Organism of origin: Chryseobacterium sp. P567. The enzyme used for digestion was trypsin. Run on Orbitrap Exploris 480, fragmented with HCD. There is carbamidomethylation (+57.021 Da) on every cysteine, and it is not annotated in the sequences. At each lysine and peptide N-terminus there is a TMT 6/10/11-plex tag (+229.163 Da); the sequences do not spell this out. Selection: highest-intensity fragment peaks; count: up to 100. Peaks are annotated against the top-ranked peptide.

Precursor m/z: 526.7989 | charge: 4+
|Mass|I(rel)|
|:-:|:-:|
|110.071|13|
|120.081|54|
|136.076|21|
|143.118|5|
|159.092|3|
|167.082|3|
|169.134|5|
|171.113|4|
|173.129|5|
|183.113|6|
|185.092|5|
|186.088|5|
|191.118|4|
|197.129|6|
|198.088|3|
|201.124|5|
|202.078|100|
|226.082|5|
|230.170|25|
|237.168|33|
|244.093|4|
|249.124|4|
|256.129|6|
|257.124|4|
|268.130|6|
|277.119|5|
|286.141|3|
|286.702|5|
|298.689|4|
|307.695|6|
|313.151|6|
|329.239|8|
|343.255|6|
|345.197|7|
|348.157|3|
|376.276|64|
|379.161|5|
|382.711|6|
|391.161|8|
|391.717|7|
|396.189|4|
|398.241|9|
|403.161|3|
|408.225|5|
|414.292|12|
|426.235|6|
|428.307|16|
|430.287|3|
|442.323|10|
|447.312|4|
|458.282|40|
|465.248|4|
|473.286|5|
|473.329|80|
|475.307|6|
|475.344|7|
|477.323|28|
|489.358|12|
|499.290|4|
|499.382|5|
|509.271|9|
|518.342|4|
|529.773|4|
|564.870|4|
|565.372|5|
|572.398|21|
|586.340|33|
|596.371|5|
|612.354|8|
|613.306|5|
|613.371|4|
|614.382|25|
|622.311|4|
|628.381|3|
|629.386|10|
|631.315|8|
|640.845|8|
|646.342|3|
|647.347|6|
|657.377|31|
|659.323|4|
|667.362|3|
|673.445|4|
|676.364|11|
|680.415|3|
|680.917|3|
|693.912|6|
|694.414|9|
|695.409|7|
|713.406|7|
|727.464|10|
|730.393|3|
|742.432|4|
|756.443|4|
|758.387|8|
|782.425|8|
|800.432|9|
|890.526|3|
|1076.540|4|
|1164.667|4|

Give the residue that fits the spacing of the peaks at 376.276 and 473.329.
With a residue mass of 97.053, proline (P) matches the gap of 97.053.

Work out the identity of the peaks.
376.276 y1, 473.329 y2, 237.168 y2^2, 673.445 y4, 345.197 b1, 458.282 b2, 612.354 b4, 713.406 b5, 800.432 b6, 1076.540 b8, 782.425 b6-H2O, 430.287 a2, 256.129 int(PGT), 391.161 int(FEN), 120.081 immonium F, 230.170 intact tag

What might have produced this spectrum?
{"DLPGTSFENAGISIPK": "firm, 99%"}

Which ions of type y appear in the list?
y1, y2 and y4.

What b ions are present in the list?
b1, b2, b4, b5, b6 and b8.

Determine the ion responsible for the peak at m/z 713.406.
The ion at m/z 713.406 is b5, corresponding to the first 5 residues (DLPGT), charge 1+.

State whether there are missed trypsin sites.
The peptide contains none.